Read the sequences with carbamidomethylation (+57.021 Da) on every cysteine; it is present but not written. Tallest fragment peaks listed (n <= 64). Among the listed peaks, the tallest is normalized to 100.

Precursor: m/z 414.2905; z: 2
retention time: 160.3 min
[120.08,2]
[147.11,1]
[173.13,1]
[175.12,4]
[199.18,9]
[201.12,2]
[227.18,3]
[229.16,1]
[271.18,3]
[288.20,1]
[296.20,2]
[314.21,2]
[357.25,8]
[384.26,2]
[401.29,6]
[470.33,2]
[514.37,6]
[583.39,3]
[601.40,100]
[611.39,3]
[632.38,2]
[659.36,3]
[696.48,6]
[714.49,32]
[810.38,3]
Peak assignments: 175.12 (y1) | 288.20 (y2) | 401.29 (y3) | 514.37 (y4) | 601.40 (y5) | 714.49 (y6) | 227.18 (b2) | 314.21 (b3) | 271.18 (y2-NH3) | 384.26 (y3-NH3) | 583.39 (y5-H2O) | 696.48 (y6-H2O) | 296.20 (b3-H2O) | 199.18 (a2) | 173.13 (internal LS-CO) | 201.12 (internal LS)
Proposed peptide: LLSLLIR - 65%; LLSILIR - 15%; ILSLLLR - 5%; LLSLLLR - 5%
The sequence fits with Ile and with Leu.
Observed mass: 826.566 Da

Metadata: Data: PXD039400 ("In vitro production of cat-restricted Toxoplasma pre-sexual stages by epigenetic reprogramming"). The study's record names Homo sapiens and Toxoplasma gondii RH. Experimental condition: strain: RH AP2XII-1 mAID / AP2XI-2 mAID; material: infected human foreskin fibroblast cells; genotype: AP2XII-1 and AP2XI-2 conditional double knockdown (auxin-inducible degron); treatment: indole-3-acetic acid (AP2 depletion); time: 48 h; medium: DMEM with 10% fetal bovine serum. Protein cleavage by trypsin. Mass spectrometer: Q Exactive HF.